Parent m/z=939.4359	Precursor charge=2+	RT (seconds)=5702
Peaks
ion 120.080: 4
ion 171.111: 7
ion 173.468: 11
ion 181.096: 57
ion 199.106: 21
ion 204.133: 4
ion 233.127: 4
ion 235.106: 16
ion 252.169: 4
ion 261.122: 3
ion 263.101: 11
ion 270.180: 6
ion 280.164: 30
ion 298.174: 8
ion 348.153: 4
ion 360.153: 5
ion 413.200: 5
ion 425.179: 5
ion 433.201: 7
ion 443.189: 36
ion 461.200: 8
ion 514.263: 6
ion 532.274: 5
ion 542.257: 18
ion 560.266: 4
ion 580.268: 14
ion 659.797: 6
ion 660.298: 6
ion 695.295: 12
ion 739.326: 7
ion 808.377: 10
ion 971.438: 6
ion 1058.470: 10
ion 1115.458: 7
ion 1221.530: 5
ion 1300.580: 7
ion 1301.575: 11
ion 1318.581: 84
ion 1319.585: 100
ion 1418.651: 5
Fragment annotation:
  204.13 y2
  433.20 y4
  580.27 y5
  695.30 y6
  808.38 y7
  971.44 y8
  1058.47 y9
  1221.53 y10
  1318.58 y11
  659.80 y11++
  263.10 b2
  360.15 b3
  461.20 b4
  560.27 b5
  1300.58 y11-H2O
  443.19 b4-H2O
  542.26 b5-H2O
  235.11 a2
  532.27 a5
  171.11 int(PT-CO)
  181.10 int(PT-H2O)
  199.11 int(PT)
  233.13 int(PY-CO)
  261.12 int(PY)
  280.16 int(PTV-H2O)
  298.17 int(PTV)
  348.15 int(PYS)
  739.33 int(PYSYLD)
  120.08 immonium F
  660.30 y11++ 13C
  1319.59 y11 13C
Assignment: DFPTVPYSYLDFNDGK
Confidence in the match: confident, 99%
Calculated mass: 1876.8519 Da
Explained intensity: 90%
Backbone bonds with an ion: 12 of 15
Measured neutral mass: 1876.857 Da
Order not fixed by the main ion series: D1-F2, N13-D14, G15-K16

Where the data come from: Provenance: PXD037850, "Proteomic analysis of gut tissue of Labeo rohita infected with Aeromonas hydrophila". Taxonomy: Labeo rohita. Sample conditions: material: intestine tissue; treatment: vehicle (PBS injection); time: 48 hours post infection. The digestion used trypsin. MS2 spectra: HCD, acquired on Orbitrap Fusion.